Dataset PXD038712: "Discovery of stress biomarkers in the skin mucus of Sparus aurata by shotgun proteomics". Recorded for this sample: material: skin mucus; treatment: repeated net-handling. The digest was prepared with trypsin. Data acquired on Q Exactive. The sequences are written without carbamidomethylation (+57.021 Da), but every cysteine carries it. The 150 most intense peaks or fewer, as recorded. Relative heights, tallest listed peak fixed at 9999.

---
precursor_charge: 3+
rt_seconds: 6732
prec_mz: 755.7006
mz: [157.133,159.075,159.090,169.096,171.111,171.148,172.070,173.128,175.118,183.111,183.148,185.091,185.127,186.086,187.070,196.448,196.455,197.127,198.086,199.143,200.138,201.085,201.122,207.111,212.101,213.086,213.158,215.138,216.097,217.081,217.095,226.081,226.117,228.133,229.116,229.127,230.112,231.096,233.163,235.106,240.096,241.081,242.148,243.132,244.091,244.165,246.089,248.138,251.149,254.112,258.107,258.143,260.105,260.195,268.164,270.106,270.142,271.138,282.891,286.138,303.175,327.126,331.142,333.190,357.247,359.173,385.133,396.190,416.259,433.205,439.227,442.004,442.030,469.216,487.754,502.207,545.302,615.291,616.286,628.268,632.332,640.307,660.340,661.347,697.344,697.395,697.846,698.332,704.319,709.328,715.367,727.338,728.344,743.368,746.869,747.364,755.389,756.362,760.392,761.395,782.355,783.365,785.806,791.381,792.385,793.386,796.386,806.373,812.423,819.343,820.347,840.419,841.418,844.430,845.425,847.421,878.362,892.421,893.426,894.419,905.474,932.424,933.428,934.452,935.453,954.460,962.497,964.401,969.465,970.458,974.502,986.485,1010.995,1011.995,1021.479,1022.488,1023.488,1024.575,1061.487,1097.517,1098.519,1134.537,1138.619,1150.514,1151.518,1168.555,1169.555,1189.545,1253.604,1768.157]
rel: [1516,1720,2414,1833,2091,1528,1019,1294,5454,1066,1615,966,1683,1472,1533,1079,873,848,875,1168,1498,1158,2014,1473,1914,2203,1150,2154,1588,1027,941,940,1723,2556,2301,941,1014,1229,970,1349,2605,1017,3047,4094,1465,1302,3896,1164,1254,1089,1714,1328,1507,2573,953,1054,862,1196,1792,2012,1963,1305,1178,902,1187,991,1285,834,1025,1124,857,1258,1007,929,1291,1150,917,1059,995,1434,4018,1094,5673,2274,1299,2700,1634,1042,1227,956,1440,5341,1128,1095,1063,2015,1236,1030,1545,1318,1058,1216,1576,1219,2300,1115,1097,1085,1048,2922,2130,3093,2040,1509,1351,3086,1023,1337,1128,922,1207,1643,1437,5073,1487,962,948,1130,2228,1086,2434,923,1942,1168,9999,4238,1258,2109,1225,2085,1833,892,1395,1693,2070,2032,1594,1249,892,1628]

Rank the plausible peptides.
EVHDFVLEQFSSSQSELQR
Reliability: very high

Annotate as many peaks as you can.
175.118 (y1), 201.122 (a2), 229.116 (b2), 303.175 (y2), 416.259 (y3), 545.302 (y4), 628.268 (b5), 632.332 (y5), 704.319 (y12-H2O(2+)), 709.328 (b6-H2O), 727.338 (b6), 728.344 (b6 iso1), 743.368 (y6-NH3), 760.392 (y6), 761.395 (y6 iso1), 812.423 (a7), 840.419 (b7), 841.418 (b7 iso1), 847.421 (y7), 934.452 (y8), 935.453 (y8 iso1), 969.465 (b8), 1021.479 (y9), 1022.488 (y9 iso1), 1023.488 (y9 iso2), 1097.517 (b9), 1098.519 (b9 iso1), 1151.518 (y10-NH3), 1168.555 (y10), 1169.555 (y10 iso1)
Another precursor seems to contribute: MQQNITDLEQQLDEEEAAR (3+, m/z 754.35): 260.105 (b2), 502.207 (b4), 615.291 (b5), 819.343 (y7), 932.424 (y8)